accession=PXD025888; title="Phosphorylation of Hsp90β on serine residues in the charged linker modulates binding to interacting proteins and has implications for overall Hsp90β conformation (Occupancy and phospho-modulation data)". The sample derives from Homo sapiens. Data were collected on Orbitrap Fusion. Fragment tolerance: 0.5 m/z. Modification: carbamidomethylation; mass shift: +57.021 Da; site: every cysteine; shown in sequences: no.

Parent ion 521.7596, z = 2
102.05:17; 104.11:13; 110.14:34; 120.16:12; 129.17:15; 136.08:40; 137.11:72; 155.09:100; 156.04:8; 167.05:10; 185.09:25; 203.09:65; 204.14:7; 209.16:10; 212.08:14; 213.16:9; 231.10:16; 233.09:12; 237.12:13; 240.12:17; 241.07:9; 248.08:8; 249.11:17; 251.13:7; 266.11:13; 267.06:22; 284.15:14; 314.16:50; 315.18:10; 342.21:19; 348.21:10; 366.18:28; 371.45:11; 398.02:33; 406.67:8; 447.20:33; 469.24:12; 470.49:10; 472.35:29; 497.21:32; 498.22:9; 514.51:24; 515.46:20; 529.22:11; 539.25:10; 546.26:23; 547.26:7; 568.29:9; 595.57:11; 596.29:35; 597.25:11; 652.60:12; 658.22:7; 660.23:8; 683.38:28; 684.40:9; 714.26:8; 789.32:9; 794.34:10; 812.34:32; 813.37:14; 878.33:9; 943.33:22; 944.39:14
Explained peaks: 155.09: y1+; 284.15: y2+; 447.20: y3+; 546.26: y4+; 683.38: y5+; 812.34: y6+; 406.67: y6++; 943.33: y7+; 472.35: y7++; 231.10: b2+; 497.21: b4+; 596.29: b5+; 137.11: y1-H2O+; 266.11: y2-H2O+; 267.06: y2-NH3+; 529.22: y4-NH3+; 794.34: y6-H2O+; 203.09: a2+; 568.29: a5+; 342.21: b3-H2O+ or y5++; 104.11: M immonium; 110.14: H immonium; 136.08: Y immonium; 498.22: b4+ 13C; 547.26: y4+ 13C; 597.25: b5+ 13C; 684.40: y5+ 13C; 813.37: y6+ 13C; 944.39: y7+ 13C
Suggested sequence: VMEHVYEK[Label:13C(6)15N(2)]
Match probability: 99%
PTMs: a heavy SILAC label on K8; Theoretical neutral mass: 1041.5045 Da; Matched intensity: 60%; Cleavages seen: 7 of 7; Taxon: Homo sapiens; Residues the ladder does not order: none